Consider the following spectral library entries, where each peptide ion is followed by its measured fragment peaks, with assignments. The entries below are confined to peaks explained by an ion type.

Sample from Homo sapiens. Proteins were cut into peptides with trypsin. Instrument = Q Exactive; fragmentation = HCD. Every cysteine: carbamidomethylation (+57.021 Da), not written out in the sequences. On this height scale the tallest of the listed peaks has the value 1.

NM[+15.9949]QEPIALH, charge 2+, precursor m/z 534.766
{101.0715, 0.243} [immonium Q] {102.0556, 0.645} [immonium E] {110.0718, 0.911} [immonium H] {156.0771, 1.000} [y1] {198.0870, 0.162} [b2-CH4SO] {245.0595, 0.107} [b2-NH3] {262.0864, 0.411} [b2] {269.1611, 0.230} [y2]
{282.1815, 0.234} [internal-PIA] {340.1987, 0.200} [y3] {395.2666, 0.125} [internal-PIAL] {550.3375, 0.552} [y5] {661.3687, 0.187} [y6-H2O] {679.3738, 0.125} [y6] {790.4179, 0.188} [y7-NH3]
Match confidence: very strong, 99%

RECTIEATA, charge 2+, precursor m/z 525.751
{102.0556, 0.271} [immonium E] {133.0432, 0.048} [immonium C(cam)] {173.0925, 0.380} [y2-H2O] {191.1031, 0.556} [y2] {201.0874, 0.127} [internal-EA] {244.1299, 0.204} [y3-H2O] {262.1412, 0.037} [y3] {321.6557, 0.069} [b5-H2O(2+)]
{330.6603, 0.069} [b5(2+)] {373.1745, 0.048} [y4-H2O] {395.1832, 0.079} [b6(2+)] {446.1800, 0.032} [b3] {481.2233, 0.032} [b8(2+)] {481.7259, 0.036} [b8(2+) M+1] {516.7437, 0.167} [prec-H2O(2+)] {519.2362, 0.033} [a4]
{529.2197, 0.061} [b4-H2O] {547.2303, 0.310} [b4] {632.3207, 0.172} [a5] {660.3149, 0.417} [b5] {761.3634, 0.160} [a6] {789.3573, 1.000} [b6] {832.4001, 0.189} [a7] {860.3945, 0.607} [b7]
{943.4282, 0.047} [b8-H2O]
Match confidence: very strong, 99%

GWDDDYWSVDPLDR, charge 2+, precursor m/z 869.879
{136.0762, 0.167} [immonium Y] {159.0921, 0.190} [immonium W] {175.1196, 0.269} [y1] {183.1501, 0.076} [internal-PL-CO] {211.1451, 0.059} [internal-PL] {216.1145, 0.194} [a2] {244.1094, 0.300} [b2] {290.1469, 0.039} [y2]
{346.0888, 0.077} [internal-DDD] {359.1360, 0.066} [b3] {474.1609, 0.035} [b4] {500.2845, 1.000} [y4] {571.1804, 0.051} [b5-H2O] {589.1922, 0.045} [b5] {615.3112, 0.203} [y5] {714.3817, 0.096} [y6]
{752.2552, 0.049} [b6] {801.4122, 0.436} [y7] {987.4923, 0.340} [y8] {1150.5586, 0.134} [y9] {1265.5831, 0.047} [y10] {1380.6151, 0.048} [y11] {1495.6353, 0.079} [y12]
Match confidence: very strong, 99%